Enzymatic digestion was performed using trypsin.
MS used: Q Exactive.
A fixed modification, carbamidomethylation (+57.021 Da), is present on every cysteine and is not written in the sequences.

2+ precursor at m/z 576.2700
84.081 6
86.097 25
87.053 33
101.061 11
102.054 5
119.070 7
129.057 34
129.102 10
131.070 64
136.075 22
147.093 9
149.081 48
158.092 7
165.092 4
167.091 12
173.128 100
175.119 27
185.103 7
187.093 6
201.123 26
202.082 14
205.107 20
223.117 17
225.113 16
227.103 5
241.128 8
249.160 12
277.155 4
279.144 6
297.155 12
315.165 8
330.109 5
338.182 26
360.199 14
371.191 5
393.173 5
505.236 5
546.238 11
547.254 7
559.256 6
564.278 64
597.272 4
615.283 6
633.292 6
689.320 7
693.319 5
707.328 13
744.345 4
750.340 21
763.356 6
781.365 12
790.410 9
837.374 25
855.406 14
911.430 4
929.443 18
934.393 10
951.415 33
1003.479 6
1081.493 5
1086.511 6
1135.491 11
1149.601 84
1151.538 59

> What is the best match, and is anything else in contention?
SLNSGEPEYR
Confidence: near certain

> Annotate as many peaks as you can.
175.12 [y1], 338.18 [y2], 564.28 [y4], 693.32 [y5], 750.34 [y6], 837.37 [y7], 951.42 [y8], 201.12 [b2], 315.17 [b3], 158.09 [y1-NH3], 547.25 [y4-NH3], 934.39 [y8-NH3], 297.16 [b3-H2O], 173.13 [a2], 1151.54 [prec], 86.10 [imm. L/I], 102.05 [imm. E], 136.08 [imm. Y]

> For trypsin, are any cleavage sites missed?
No, none.

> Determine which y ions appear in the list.
y1, y2, y4, y5, y6, y7 and y8.